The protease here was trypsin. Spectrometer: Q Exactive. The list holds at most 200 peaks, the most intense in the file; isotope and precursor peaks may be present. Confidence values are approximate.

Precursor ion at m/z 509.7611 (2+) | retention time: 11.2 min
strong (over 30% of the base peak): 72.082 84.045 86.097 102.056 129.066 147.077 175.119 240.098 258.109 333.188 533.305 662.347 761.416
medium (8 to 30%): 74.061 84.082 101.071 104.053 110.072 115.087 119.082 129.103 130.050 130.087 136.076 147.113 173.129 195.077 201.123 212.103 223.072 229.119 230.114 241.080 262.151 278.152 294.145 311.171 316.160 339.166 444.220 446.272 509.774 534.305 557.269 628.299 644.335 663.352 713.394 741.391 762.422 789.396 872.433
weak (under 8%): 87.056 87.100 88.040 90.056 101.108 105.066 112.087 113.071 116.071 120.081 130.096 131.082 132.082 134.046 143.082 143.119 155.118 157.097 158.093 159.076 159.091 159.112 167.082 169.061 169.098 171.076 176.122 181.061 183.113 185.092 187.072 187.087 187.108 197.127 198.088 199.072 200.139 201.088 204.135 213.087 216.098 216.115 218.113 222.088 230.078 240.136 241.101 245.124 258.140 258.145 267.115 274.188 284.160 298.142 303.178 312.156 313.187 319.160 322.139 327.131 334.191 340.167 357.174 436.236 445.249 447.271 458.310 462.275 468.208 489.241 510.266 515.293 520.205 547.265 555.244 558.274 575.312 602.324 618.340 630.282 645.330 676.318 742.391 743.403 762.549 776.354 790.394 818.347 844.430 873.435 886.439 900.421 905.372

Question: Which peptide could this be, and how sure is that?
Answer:
1. EQVESIASR [0.99]

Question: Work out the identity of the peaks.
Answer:
| m/z | ion |
|---|---|
| 240.098 | b2-H2O |
| 72.082 | immonium V |
| 662.347 | y6 |
| 533.305 | y5 |
| 761.416 | y7 |
| 86.097 | immonium L/I |
| 333.188 | y3 |
| 102.056 | a1 |
| 258.109 | b2 |
| 84.045 | immonium E-H2O |
| 175.119 | y1 |
| 339.166 | b3-H2O |
| 446.272 | y4 |
| 229.119 | int. VE |
| 663.352 | y6+i |
| 644.335 | y6-H2O |
| 762.422 | y7+i |
| 230.114 | a2 |
| 262.151 | y2 |
| 534.305 | y5+i |
| 241.080 | b2-NH3 |
| 316.160 | y3-NH3 |
| 101.071 | immonium Q |
| 158.093 | y1-NH3 |
| 159.076 | int. AS |
| 436.236 | y8-H2O²⁺ |
| 245.124 | y2-NH3 |
| 241.101 | b2-H2O+i |
| 357.174 | b3 |
| 112.087 | immonium R-NH3 |
| 334.191 | y3+i |
| 87.100 | immonium L/I+i |
| 340.167 | b3-H2O+i |
| 555.244 | b5-H2O |
| 515.293 | y5-H2O |
| 447.271 | y4+i |
| 131.082 | int. AS-CO |
| 468.208 | b4-H2O |
| 176.122 | y1+i |
Probable co-eluting peptide: LSGMGEPGDR/2 at m/z 509.74, with b2 201.123, b3 258.145, y4 444.220, y6 630.282, y8 818.347, y9 905.372